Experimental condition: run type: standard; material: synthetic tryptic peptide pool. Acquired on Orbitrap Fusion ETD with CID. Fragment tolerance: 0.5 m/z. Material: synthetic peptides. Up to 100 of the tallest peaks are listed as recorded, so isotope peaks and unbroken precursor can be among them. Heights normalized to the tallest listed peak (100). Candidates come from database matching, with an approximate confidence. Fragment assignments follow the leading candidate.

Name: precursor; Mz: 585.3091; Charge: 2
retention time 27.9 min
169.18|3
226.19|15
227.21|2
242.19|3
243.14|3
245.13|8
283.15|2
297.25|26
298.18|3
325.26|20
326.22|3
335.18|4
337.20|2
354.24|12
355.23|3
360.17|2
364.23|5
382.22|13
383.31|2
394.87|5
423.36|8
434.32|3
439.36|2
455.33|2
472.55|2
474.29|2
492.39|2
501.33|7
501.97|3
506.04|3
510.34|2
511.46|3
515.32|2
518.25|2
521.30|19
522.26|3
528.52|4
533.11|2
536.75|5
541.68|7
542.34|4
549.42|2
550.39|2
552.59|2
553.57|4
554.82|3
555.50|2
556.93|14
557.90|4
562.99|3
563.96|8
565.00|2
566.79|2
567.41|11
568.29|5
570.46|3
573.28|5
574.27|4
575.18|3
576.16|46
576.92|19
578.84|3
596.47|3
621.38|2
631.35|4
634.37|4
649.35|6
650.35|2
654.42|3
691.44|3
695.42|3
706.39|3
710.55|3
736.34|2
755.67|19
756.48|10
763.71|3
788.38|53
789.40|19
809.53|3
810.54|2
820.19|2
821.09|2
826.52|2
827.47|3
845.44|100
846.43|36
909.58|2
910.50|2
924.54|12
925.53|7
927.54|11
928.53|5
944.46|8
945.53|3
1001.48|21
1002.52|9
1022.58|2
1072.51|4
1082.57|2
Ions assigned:
mz,ion
169.18,b2
226.19,b3
297.25,a4
325.26,b4
335.18,y2
354.24,a5
364.23,b5-H2O
382.22,b5
383.31,b5 iso1
423.36,y8++
434.32,y3
518.25,b7-H2O
521.30,y4
522.26,y4 iso1
576.16,prec-H2O++
621.38,a8
631.35,b8-H2O
634.37,y5
649.35,b8
650.35,b8 iso1
691.44,y6
788.38,y7
789.40,y7 iso1
827.47,y8-H2O
845.44,y8
846.43,y8 iso1
927.54,y9-NH3
928.53,y9-NH3 iso1
944.46,y9
945.53,y9 iso1
1001.48,y10
1002.52,y10 iso1
1072.51,y11
Assignment: PAGVGPGLSVC[Carbamidomethyl]R
Estimated probability: 99%
Modified residues: carbamidomethylation on C11
Calculated monoisotopic mass: 1168.6023 Da
Explained intensity: 63%
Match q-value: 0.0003
Observed mass: 1168.604 Da
Termini: one end was not made by the enzyme
Order taken from the database: C11-R12